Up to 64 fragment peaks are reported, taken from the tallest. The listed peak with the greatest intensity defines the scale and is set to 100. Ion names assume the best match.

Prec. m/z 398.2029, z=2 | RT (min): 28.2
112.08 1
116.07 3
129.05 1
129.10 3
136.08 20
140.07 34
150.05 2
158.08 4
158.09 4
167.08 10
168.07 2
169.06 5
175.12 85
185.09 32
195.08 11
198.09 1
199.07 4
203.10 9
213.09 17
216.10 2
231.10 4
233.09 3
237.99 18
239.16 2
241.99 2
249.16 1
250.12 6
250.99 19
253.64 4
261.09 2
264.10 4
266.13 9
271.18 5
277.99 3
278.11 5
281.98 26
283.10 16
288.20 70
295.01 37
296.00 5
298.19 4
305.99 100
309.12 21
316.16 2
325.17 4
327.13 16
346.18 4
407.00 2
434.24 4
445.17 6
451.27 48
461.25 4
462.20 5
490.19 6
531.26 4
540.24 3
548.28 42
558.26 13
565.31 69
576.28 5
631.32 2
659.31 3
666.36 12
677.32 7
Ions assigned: y(1) +R 175.12, y(2) +L 288.20, y(3) +Y 451.27, y(4) +N 565.31, y(5) +T 666.36, b(2) +Q(deam)T 231.10, y(1)-NH3 158.09, y(2)-NH3 271.18, y(3)-NH3 434.24, y(4)-NH3 548.28, y(5)-NH3^2 325.17, b(2)-H2O 213.09, b(3)-H2O 327.13, b(4)-H2O 490.19, a(2) 203.10, int(TN-H2O) 198.09, int(TN) 216.10, int(NY-CO) 250.12, int(NY) 278.11, Y immonium 136.08
ID: Q(deam)TNYLR (very high)
PTMs: deamidation on Q1
Elemental formula: C34H54N10O12
Precursor error: -1.3 ppm
Bond coverage: 5 of 5
Precursor neutral mass: 794.391 Da

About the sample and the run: Source organism: Homo sapiens. Protease: trypsin. Peptides were fragmented with HCD.